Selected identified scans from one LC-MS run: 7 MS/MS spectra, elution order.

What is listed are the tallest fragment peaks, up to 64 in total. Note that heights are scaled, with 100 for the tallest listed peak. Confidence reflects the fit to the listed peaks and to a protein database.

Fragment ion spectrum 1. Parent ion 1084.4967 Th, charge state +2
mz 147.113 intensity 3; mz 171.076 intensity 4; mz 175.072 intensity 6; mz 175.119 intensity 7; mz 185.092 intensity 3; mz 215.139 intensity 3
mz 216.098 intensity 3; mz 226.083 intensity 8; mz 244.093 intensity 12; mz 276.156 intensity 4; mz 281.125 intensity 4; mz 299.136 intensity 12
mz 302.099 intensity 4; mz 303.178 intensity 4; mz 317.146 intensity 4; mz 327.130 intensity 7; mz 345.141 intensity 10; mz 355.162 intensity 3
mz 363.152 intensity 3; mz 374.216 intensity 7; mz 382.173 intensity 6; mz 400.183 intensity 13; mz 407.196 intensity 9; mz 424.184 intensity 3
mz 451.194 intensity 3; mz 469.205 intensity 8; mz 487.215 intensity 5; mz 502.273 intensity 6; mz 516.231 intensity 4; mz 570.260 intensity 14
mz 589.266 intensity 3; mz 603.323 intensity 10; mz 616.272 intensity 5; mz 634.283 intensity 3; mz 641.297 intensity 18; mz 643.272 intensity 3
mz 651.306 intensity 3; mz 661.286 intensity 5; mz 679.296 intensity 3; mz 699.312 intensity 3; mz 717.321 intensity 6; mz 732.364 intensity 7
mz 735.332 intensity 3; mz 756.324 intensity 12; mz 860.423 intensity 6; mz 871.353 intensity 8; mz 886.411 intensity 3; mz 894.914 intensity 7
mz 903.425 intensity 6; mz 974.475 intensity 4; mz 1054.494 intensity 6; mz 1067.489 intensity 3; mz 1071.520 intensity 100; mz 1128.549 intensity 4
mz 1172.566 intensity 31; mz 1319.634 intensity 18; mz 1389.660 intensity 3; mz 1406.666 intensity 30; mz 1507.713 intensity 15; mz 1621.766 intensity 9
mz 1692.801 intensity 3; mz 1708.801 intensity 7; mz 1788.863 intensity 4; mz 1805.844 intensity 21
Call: SSSTPSNTSFTPNQETQAQR
Confidence: secure, 99%
Lower-ranked matches: -
Matched intensity: 70% | Source protein: Myeloid cell nuclear differentiation antigen (MNDA, P41218) | Species: Homo sapiens | Precursor neutral mass: 2166.979 Da
Labelled peaks:
* 175.119 = y1
* 303.178 = y2
* 374.216 = y3
* 502.273 = y4
* 603.323 = y5
* 732.364 = y6
* 860.423 = y7
* 974.475 = y8
* 1071.520 = y9
* 1172.566 = y10
* 1319.634 = y11
* 1406.666 = y12
* 1507.713 = y13
* 1621.766 = y14
* 1708.801 = y15
* 1805.844 = y16
* 903.425 = y16++
* 175.072 = b2
* 363.152 = b4
* 661.286 = b7
* 1054.494 = y9-NH3
* 894.914 = y16-NH3++
* 244.093 = b3-H2O
* 345.141 = b4-H2O
* 643.272 = b7-H2O
* 185.092 = PS internal
* 216.098 = NT internal
* 281.125 = PSN-H2O internal
* 299.136 = PSN internal
* 400.183 = TPSN internal
* 469.205 = PNQE internal
* 487.215 = QETQ internal
* 634.283 = PSNTSF internal

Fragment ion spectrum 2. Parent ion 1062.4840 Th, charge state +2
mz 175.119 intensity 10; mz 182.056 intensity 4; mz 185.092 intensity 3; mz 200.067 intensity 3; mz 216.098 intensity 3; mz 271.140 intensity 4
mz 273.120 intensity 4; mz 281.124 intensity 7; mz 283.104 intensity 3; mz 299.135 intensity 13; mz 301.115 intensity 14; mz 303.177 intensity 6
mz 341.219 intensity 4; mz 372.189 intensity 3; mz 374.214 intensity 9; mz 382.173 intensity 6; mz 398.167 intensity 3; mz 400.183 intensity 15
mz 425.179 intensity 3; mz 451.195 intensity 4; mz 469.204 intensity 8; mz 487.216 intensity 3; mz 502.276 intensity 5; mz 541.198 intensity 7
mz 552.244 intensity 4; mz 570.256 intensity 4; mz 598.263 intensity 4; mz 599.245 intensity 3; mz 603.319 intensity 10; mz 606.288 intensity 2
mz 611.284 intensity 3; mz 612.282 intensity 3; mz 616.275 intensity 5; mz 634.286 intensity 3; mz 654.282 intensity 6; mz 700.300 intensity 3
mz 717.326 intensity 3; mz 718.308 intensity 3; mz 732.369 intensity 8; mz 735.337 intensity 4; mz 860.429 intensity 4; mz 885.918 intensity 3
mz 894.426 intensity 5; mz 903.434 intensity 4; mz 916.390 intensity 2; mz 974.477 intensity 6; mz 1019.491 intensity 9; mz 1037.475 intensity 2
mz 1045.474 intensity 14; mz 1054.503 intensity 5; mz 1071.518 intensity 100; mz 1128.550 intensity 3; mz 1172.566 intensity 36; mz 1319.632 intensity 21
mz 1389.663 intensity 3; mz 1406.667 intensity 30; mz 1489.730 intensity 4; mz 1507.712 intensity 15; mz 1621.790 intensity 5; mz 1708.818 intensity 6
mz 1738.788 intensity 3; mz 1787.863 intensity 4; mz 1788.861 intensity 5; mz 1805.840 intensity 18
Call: [Carbamyl]-SSTPSNTSFTPNQETQAQR
Confidence: secure, 99%
Lower-ranked matches: -
Matched intensity: 74% | Source protein: Myeloid cell nuclear differentiation antigen (MNDA, P41218) | Species: Homo sapiens | Precursor neutral mass: 2122.953 Da
Labelled peaks:
* 175.119 = y1
* 303.177 = y2
* 374.214 = y3
* 502.276 = y4
* 603.319 = y5
* 732.369 = y6
* 860.429 = y7
* 974.477 = y8
* 1071.518 = y9
* 1172.566 = y10
* 1319.632 = y11
* 1406.667 = y12
* 1507.712 = y13
* 1805.840 = y16
* 903.434 = y16++
* 718.308 = b7
* 1054.503 = y9-NH3
* 894.426 = y16-H2O++
* 200.067 = b2-H2O
* 301.115 = b3-H2O
* 398.167 = b4-H2O
* 599.245 = b6-H2O
* 700.300 = b7-H2O
* 185.092 = PS internal
* 216.098 = NT internal
* 281.124 = PSN-H2O internal
* 299.135 = PSN internal
* 400.183 = TPSN internal
* 469.204 = PNQE internal
* 487.216 = QETQ internal
* 570.256 = PNQET internal
* 634.286 = PSNTSF internal

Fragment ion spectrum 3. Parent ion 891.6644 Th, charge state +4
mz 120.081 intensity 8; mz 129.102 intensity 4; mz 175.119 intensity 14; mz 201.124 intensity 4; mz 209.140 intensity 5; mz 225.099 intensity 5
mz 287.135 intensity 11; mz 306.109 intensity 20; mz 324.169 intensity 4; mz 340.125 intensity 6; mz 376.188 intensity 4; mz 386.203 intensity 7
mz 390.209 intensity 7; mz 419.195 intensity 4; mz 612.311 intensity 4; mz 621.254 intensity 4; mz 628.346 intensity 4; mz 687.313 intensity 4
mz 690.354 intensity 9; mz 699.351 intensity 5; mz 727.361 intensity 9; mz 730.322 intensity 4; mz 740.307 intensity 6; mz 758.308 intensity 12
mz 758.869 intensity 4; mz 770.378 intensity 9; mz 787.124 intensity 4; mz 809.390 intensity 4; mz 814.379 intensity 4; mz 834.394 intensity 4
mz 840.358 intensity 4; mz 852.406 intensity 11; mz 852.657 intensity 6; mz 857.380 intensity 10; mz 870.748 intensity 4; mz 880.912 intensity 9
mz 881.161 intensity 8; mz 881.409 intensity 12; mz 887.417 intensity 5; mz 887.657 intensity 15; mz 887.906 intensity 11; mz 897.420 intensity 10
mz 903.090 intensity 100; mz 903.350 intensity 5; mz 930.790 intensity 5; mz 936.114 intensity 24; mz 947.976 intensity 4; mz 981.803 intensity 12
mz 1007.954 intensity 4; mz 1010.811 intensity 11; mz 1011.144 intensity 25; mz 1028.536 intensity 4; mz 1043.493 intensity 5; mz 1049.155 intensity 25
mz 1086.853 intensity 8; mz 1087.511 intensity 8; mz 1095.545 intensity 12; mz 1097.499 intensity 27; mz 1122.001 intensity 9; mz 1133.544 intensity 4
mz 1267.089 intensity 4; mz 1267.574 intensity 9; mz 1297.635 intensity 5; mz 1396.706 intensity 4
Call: [Carbamyl]-DFIDSHVPGEDEERGTVEEQRPPELSPGAGDR
Confidence: probable, 90%
Lower-ranked matches: -
Matched intensity: 59% | Source protein: Leucine-rich repeat and calponin homology domain-containing protein 4 (LRCH4, O75427) | Species: Homo sapiens | Precursor neutral mass: 3562.628 Da
Labelled peaks:
* 175.119 = y1
* 1095.545 = y11
* 690.354 = y13++
* 947.976 = y18++
* 727.361 = y20+++
* 770.378 = y21+++
* 870.748 = y24+++
* 903.090 = y25+++
* 936.114 = y26+++
* 981.803 = y27+++
* 1010.811 = y28+++
* 1049.155 = y29+++
* 1086.853 = y30+++
* 306.109 = b2
* 419.195 = b3
* 621.254 = b5
* 758.308 = b6
* 857.380 = b7
* 740.307 = b6-H2O
* 887.417 = p-NH3++++
* 201.124 = TV internal
* 225.099 = SH internal
* 324.169 = SHV internal
* 340.125 = DSH internal
* 376.188 = FID internal
* 120.081 = Imm-F
* 1011.144 = y28+++ iso1

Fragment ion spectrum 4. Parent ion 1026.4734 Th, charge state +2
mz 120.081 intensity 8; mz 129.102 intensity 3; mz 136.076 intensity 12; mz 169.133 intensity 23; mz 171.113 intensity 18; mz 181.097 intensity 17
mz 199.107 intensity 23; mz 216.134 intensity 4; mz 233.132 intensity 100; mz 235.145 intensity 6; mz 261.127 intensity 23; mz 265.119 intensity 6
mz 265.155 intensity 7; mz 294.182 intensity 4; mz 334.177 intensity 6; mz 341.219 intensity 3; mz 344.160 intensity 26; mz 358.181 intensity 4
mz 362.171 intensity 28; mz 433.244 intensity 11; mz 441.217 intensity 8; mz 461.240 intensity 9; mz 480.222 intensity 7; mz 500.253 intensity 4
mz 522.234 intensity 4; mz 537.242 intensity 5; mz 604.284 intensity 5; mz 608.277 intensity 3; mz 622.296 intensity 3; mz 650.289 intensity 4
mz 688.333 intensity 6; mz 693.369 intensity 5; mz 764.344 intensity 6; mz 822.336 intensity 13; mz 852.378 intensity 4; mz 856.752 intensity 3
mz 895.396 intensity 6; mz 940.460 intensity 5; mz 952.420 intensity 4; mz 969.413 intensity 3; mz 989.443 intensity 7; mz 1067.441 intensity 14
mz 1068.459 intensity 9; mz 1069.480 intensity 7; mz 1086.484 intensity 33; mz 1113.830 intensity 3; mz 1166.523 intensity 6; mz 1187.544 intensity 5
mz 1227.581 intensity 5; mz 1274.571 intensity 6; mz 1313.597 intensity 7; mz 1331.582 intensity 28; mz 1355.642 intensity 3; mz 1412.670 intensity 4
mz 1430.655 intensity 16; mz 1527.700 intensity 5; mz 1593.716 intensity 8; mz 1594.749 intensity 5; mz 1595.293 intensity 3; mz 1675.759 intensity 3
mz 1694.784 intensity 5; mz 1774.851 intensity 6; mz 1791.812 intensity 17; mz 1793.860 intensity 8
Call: M[Oxidation]LPTYVGSTPHGTEQGDFV
Confidence: secure, 99%
Lower-ranked matches: -
Matched intensity: 66% | Source protein: Hexokinase-3 (HK3, P52790) | Species: Homo sapiens | Precursor neutral mass: 2050.932 Da
Labelled peaks:
* 265.155 = y2
* 852.378 = y8
* 989.443 = y9
* 1086.484 = y10
* 1187.544 = y11
* 1274.571 = y12
* 1331.582 = y13
* 1430.655 = y14
* 1593.716 = y15
* 1694.784 = y16
* 1791.812 = y17
* 261.127 = b2
* 358.181 = b3
* 622.296 = b5
* 362.171 = y3-H2O
* 1068.459 = y10-H2O
* 1313.597 = y13-H2O
* 1412.670 = y14-H2O
* 294.182 = b3-CH4SO
* 441.217 = b4-H2O
* 604.284 = b5-H2O
* 233.132 = a2
* 171.113 = PT-CO internal
* 181.097 = PT-H2O internal
* 199.107 = PT internal
* 265.119 = TY internal
* 461.240 = PTYV internal
* 522.234 = PHGTE internal
* 650.289 = PHGTEQ internal
* 120.081 = Imm-F
* 136.076 = Imm-Y

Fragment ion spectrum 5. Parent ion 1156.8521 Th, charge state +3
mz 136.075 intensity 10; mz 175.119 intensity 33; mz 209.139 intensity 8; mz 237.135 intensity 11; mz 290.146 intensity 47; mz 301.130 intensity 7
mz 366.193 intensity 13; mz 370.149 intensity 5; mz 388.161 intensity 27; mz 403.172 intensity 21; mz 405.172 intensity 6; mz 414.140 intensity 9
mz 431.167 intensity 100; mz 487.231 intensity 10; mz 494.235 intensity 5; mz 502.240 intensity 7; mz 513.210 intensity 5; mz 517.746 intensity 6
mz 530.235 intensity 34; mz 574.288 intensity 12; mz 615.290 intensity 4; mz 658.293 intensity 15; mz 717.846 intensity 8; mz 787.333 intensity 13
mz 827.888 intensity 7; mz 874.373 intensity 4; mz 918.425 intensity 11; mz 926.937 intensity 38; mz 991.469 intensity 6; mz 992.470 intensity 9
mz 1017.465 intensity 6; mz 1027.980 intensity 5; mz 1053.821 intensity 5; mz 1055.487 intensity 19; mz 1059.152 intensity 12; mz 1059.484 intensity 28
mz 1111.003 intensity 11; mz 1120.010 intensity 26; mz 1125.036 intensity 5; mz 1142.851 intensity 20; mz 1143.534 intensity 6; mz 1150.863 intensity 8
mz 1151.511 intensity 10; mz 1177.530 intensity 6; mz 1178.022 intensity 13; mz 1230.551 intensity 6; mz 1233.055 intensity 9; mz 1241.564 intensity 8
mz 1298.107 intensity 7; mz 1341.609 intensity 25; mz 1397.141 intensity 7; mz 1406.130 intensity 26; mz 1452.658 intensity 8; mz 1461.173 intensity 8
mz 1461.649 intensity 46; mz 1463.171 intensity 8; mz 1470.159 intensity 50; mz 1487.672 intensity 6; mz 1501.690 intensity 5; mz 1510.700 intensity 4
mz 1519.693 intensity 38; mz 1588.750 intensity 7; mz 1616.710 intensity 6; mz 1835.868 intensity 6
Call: [Carbamyl]-SYHVQESLQDEGAEPTGYSAELSSEGIRDDR
Confidence: secure, 99%
Lower-ranked matches: -
Matched intensity: 77% | Source protein: Ezrin (EZR, P15311) | Species: Homo sapiens | Precursor neutral mass: 3467.534 Da
Labelled peaks:
* 175.119 = y1
* 290.146 = y2
* 405.172 = y3
* 366.193 = y6++
* 517.746 = y9++
* 574.288 = y10++
* 717.846 = y13++
* 827.888 = y15++
* 926.937 = y17++
* 1055.487 = y20++
* 1120.010 = y21++
* 1177.530 = y22++
* 1341.609 = y25++
* 1406.130 = y26++
* 1470.159 = y27++
* 1519.693 = y28++
* 1059.152 = y29+++
* 431.167 = b3
* 530.235 = b4
* 658.293 = b5
* 787.333 = b6
* 874.373 = b7
* 494.235 = b8++
* 1017.465 = y9-NH3
* 918.425 = y17-NH3++
* 1111.003 = y21-H2O++
* 1461.649 = y27-NH3++
* 1510.700 = y28-H2O++
* 403.172 = a3
* 502.240 = a4
* 209.139 = HV-CO internal
* 237.135 = HV internal
* 301.130 = YH internal
* 136.075 = Imm-Y
* 1059.484 = y29+++ iso1
* 1178.022 = y22++ iso1

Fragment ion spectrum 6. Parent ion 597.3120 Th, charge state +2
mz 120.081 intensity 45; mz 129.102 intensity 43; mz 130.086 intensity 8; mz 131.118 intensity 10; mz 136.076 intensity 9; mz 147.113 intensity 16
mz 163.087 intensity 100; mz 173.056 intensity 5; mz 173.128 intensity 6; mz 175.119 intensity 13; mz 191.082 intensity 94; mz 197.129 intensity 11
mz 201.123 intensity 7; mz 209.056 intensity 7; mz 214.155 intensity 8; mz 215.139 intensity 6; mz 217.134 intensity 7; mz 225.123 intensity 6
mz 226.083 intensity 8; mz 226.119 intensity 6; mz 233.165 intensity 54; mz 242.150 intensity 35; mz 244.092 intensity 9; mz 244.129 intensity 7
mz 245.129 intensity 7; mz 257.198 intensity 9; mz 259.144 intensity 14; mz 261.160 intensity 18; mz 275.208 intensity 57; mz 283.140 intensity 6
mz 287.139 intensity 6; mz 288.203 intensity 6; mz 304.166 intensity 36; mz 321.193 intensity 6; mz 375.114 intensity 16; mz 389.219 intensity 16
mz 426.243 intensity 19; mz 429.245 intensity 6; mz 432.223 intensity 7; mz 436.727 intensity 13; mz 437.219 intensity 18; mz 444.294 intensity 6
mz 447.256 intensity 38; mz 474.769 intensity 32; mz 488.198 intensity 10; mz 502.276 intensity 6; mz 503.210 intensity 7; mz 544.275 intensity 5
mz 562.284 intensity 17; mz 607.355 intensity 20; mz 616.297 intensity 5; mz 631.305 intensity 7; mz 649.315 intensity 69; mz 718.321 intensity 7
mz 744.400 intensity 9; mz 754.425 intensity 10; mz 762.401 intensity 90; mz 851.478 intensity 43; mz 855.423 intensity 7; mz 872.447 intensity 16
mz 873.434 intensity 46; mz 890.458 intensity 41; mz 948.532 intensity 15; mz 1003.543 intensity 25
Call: [Carbamyl]-FLQLSDGDKK
Confidence: secure, 99%
Lower-ranked matches: -
Matched intensity: 68% | Source protein: Dedicator of cytokinesis protein 2 (DOCK2, Q92608) | Species: Homo sapiens | Precursor neutral mass: 1192.609 Da
Labelled peaks:
* 147.113 = y1
* 275.208 = y2
* 447.256 = y4
* 562.284 = y5
* 649.315 = y6
* 762.401 = y7
* 890.458 = y8
* 1003.543 = y9
* 502.276 = y9++
* 191.082 = b1
* 304.166 = b2
* 432.223 = b3
* 129.102 = y1-H2O
* 130.086 = y1-NH3
* 257.198 = y2-H2O
* 429.245 = y4-H2O
* 544.275 = y5-H2O
* 631.305 = y6-H2O
* 872.447 = y8-H2O
* 873.434 = y8-NH3
* 436.727 = y8-H2O++
* 437.219 = y8-NH3++
* 163.087 = a1
* 173.056 = DG internal
* 173.128 = LS-CO internal
* 201.123 = LS internal
* 214.155 = LQ-CO internal
* 242.150 = LQ internal
* 244.129 = DK internal
* 375.114 = SDGD internal
* 120.081 = Imm-F

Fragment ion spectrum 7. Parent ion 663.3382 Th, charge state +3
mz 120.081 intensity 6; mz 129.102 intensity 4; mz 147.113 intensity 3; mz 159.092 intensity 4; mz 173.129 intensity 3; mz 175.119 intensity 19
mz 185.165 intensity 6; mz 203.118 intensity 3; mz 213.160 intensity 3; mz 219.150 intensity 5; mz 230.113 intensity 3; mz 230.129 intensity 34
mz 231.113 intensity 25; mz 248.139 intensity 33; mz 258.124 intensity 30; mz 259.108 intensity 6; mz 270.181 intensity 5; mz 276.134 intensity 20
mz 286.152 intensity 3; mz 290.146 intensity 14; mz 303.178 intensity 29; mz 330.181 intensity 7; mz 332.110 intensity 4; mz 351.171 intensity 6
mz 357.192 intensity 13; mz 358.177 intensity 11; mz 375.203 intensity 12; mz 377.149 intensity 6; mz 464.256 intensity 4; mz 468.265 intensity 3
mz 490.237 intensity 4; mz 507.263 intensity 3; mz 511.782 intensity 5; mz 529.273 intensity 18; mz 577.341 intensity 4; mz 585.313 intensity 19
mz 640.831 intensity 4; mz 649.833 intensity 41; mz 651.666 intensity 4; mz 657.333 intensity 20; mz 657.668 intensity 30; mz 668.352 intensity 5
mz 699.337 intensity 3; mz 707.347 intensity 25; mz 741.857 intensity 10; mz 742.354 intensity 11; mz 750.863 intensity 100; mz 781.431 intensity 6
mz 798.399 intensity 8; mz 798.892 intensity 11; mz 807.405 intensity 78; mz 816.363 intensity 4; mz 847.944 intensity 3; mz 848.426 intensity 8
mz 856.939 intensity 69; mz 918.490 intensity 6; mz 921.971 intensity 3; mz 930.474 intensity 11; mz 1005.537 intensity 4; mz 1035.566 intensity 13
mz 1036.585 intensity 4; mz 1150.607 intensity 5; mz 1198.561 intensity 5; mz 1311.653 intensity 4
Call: QFVLSDEFSHLRPEQR
Confidence: secure, 99%
Lower-ranked matches: -
Matched intensity: 78% | Source protein: Structural maintenance of chromosomes protein 3 (SMC3, Q9UQE7) | Species: Homo sapiens | Precursor neutral mass: 1986.993 Da
Labelled peaks:
* 175.119 = y1
* 303.178 = y2
* 529.273 = y4
* 468.265 = y7++
* 511.782 = y8++
* 585.313 = y9++
* 649.833 = y10++
* 707.347 = y11++
* 750.863 = y12++
* 807.405 = y13++
* 856.939 = y14++
* 930.474 = y15++
* 276.134 = b2
* 375.203 = b3
* 286.152 = y2-NH3
* 668.352 = y5-NH3
* 781.431 = y6-NH3
* 918.490 = y7-NH3
* 640.831 = y10-H2O++
* 741.857 = y12-H2O++
* 742.354 = y12-NH3++
* 798.399 = y13-H2O++
* 798.892 = y13-NH3++
* 848.426 = y14-NH3++
* 258.124 = b2-H2O
* 259.108 = b2-NH3
* 357.192 = b3-H2O
* 358.177 = b3-NH3
* 248.139 = a2
* 657.333 = p-H2O+++
* 657.668 = p-NH3+++
* 185.165 = VL-CO internal
* 213.160 = VL internal
* 332.110 = SDE internal
* 120.081 = Imm-F

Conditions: Species sampled: Homo sapiens. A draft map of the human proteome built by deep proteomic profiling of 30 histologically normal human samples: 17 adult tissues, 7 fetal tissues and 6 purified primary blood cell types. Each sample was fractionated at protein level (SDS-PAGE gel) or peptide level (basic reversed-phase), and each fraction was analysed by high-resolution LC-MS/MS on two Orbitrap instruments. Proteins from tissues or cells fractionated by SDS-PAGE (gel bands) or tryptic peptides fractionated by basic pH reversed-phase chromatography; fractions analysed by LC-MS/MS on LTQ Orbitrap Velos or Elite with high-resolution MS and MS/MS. The sample: clinical group: histologically normal; time: adult; material: monocytes; extract: basic reversed-phase peptide fractionation; method: basic reversed-phase fractionation, LTQ Orbitrap Elite; fraction: 15. Fragmented by HCD.